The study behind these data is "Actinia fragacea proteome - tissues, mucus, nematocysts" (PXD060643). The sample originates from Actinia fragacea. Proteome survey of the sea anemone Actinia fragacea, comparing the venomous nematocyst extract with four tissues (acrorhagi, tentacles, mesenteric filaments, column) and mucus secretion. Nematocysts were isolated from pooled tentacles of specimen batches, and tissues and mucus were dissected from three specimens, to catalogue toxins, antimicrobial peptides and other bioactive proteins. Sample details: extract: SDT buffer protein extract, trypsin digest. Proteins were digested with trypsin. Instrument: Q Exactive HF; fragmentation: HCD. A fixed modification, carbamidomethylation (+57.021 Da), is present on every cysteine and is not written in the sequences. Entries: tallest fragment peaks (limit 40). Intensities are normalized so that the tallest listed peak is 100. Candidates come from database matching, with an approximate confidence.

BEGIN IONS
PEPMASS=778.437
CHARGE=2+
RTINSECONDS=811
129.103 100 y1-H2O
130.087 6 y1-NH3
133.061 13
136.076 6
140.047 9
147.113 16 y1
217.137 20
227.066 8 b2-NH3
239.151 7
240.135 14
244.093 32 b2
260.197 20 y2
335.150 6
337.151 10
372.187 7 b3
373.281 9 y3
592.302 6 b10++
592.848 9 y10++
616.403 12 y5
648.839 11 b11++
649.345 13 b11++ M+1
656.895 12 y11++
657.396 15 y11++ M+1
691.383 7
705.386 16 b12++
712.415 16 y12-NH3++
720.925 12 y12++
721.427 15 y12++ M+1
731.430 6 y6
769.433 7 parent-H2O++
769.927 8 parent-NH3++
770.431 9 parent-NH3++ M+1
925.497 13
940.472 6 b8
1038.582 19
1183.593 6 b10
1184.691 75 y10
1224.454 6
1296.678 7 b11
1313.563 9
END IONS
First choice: DQKPEKVDKDIIK (high)
Mods: none; Elemental formula: C68H118N18O23; Cleavages seen: 8 of 12; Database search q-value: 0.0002; Measured neutral mass: 1554.859 Da